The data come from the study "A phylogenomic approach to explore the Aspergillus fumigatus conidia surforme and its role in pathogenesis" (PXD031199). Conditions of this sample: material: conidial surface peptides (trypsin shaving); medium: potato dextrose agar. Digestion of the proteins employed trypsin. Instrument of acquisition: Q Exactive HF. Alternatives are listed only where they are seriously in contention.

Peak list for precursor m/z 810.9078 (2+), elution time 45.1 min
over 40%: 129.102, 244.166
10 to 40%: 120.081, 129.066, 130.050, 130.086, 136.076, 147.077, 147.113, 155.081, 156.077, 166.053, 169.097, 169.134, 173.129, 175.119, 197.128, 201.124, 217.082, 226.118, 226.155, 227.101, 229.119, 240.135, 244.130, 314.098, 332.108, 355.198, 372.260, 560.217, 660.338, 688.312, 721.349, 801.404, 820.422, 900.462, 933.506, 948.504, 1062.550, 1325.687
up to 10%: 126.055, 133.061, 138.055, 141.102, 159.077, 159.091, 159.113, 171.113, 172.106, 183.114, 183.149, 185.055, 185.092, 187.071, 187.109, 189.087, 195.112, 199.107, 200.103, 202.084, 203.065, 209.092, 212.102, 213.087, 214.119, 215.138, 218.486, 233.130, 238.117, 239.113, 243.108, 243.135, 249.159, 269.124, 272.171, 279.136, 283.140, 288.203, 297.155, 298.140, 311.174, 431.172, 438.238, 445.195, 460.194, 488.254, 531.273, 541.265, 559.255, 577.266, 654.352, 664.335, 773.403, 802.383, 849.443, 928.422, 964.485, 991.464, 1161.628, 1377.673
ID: KDSEVEIVGGSFEPK (confidence 99%)
Modified residues: none
Molecular formula: C71H113N17O26
Calculated monoisotopic mass: 1619.8043 Da
Error: -2.0 ppm
Intensity explained: 47%
Bond coverage: 9 of 14
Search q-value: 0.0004
Order not shown by the fragments: K1-D2, S3-E4, G10-E13
Peak annotations: 120.081 -> imm(F) | 129.102 -> y1-H2O+ | 130.086 -> y1-NH3+ | 147.113 -> y1+ | 202.084 -> GGS internal | 214.119 -> VGG internal | 226.118 -> b2-H2O+ | 226.155 -> y2-H2O+ | 227.101 -> b2-NH3+ | 244.130 -> b2+ | 244.166 -> y2+ | 314.098 -> DSE-H2O internal | 332.108 -> DSE internal | 355.198 -> y3-H2O+ | 445.195 -> SEVE internal | 541.265 -> b5-H2O+ | 664.335 -> y6+ | 688.312 -> b6+ | 721.349 -> y7+ | 773.403 -> a7+ | 801.404 -> b7+ | 802.383 -> prec-NH3++ | 820.422 -> y8+ | 900.462 -> b8+ | 933.506 -> y9+ | 1062.550 -> y10+ | 1161.628 -> y11+ | 1377.673 -> b13+